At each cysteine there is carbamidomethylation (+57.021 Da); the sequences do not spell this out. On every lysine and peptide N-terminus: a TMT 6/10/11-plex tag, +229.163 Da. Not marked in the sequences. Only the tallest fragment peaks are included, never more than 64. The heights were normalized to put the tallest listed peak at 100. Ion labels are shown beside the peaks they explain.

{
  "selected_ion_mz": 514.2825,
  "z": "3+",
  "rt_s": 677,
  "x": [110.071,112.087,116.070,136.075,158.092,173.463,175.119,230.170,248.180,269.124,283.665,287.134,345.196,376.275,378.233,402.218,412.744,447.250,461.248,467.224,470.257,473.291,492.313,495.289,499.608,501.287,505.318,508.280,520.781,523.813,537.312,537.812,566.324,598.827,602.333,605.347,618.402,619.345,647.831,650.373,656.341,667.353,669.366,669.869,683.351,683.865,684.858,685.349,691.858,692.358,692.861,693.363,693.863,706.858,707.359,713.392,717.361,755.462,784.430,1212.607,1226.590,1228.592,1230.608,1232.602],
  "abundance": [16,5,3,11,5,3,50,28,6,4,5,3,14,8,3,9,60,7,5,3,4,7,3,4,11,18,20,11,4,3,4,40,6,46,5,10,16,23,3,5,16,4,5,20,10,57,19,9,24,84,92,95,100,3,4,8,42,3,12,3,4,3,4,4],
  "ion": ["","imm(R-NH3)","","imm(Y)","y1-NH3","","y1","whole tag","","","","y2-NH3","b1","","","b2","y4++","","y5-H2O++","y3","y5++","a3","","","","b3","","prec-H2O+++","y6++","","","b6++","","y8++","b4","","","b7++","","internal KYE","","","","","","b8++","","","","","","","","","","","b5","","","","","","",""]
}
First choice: DGVTDKYER
Estimated confidence: 99%
PTMs: only the fixed ones
Bonds covered: 8 of 8
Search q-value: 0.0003
Source protein: Prohibitin-like protein (CTHT_0041710, G0SAB8)
Observed mass: 1539.826 Da
Probable co-eluting peptide: QHAFAHIEK, 3+, precursor 513.63. Ions: y1 376.275, b2 495.289, y2 505.318, b3 566.324, y3 618.402, b4 713.392, y4 755.462, b5 784.430

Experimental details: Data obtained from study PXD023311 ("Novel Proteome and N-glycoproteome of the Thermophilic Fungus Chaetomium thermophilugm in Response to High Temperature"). The sample comes from Thermochaetoides thermophila. For digestion, trypsin was used. Acquired on Q Exactive Plus with HCD.